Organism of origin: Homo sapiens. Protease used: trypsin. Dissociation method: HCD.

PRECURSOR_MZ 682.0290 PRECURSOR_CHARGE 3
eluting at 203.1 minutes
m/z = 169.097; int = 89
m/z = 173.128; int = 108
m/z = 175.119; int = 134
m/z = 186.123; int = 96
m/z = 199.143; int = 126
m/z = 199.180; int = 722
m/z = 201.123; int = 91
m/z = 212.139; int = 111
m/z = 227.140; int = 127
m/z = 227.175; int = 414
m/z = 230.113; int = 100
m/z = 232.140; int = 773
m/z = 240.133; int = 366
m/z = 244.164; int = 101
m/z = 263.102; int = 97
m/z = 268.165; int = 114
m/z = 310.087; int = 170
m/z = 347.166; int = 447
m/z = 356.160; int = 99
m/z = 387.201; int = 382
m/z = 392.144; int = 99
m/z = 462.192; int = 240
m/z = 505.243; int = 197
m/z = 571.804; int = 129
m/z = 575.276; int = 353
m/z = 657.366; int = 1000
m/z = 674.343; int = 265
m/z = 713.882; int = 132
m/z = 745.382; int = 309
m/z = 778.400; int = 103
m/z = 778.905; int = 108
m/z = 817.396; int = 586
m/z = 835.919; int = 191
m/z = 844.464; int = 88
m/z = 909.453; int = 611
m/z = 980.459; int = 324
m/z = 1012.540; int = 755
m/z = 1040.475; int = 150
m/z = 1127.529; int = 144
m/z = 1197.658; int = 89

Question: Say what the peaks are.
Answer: int. PA 169.097, y1 175.119, int. GK 186.123, a2 199.180, b2 227.175, int. TQ 230.113, y2 232.140, int. FD 263.102, int. PAV 268.165, y3 347.166, int. FDE 392.144, y4 462.192, y5 575.276, y6 674.343, y14++ 713.882, y7 745.382, y15++ 778.400, y15++ 13C 778.905, y16++ 835.919, y17++ 909.453, y10 1012.540, y12 1197.658

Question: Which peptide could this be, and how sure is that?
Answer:
  LLFDETQGKPAVAVIDN[Deamidated]GR	0.99

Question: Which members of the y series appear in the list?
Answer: y1, y2, y3, y4, y5, y6, y7, y10, y12, y14, y15, y16 and y17.

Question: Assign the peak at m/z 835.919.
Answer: The identity of the m/z 835.919 peak is y16++: the last 16 residues (DETQGKPAVAVIDNGR), charge 2+.

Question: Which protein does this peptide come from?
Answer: Structural maintenance of chromosomes flexible hinge domain-containing protein 1 (SMCHD1, A6NHR9), residues 169 to 187.

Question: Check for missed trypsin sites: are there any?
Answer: It has none.